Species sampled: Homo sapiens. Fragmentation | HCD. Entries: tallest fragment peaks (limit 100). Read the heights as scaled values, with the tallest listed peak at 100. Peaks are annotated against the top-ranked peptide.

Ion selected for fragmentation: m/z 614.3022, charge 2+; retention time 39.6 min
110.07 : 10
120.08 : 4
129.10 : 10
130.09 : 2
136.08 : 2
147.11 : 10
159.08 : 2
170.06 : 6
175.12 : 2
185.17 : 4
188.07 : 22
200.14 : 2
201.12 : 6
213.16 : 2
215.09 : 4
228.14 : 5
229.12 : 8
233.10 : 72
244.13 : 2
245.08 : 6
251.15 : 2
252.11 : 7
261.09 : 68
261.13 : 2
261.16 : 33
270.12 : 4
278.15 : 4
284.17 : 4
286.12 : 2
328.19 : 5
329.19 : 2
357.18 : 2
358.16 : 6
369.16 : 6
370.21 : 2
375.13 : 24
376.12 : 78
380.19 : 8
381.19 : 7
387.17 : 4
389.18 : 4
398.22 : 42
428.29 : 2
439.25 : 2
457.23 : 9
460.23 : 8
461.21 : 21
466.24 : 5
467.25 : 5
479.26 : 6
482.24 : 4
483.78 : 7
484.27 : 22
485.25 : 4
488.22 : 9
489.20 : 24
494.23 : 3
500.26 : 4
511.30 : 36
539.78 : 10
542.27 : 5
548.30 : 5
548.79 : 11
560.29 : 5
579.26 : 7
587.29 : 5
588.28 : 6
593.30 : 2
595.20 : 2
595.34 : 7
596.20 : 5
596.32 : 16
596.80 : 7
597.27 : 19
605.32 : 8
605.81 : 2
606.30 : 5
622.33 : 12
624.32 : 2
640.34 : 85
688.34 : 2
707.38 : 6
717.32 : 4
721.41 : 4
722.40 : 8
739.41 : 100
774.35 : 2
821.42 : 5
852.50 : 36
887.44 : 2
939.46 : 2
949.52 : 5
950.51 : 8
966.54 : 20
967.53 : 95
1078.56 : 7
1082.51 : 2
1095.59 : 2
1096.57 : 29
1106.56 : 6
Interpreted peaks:
147.11 y1+ +K
261.16 y2+ +N
398.22 y3+ +H
511.30 y4+ +L
640.34 y5+ +E
739.41 y6+ +V
370.21 y6++
852.50 y7+ +L
967.53 y8+ +N(+0.98)
484.27 y8++
1096.57 y9+ +E
548.79 y9++
261.09 b2+ +ME
376.12 b3+ +N(+0.98)
489.20 b4+ +L
588.28 b5+ +V
717.32 b6+ +E
129.10 y1-H2O+
130.09 y1-NH3+
244.13 y2-NH3+
381.19 y3-NH3+
622.33 y5-H2O+
721.41 y6-H2O+
949.52 y8-H2O+
950.51 y8-NH3+
1078.56 y9-H2O+
539.78 y9-H2O++
233.10 a2+
461.21 a4+
185.17 int LV-CO
201.12 int N(+0.98)L-CO
213.16 int LV
229.12 int N(+0.98)L
245.08 int EN(+0.98)
251.15 int LH
252.11 int HN
328.19 int N(+0.98)LV
358.16 int EN(+0.98)L
380.19 int ELH
457.23 int EN(+0.98)LV
479.26 int VELH
494.23 int ELHN
110.07 immonium H
Top candidate: MEN(+0.98)LVELHNK
Match confidence: 90%
Other contenders: n/a
Mods: deamidation on N3
Monoisotopic mass: 1226.5965 Da
Neutral mass: 1226.590 Da
Order not fixed by the main ion series: none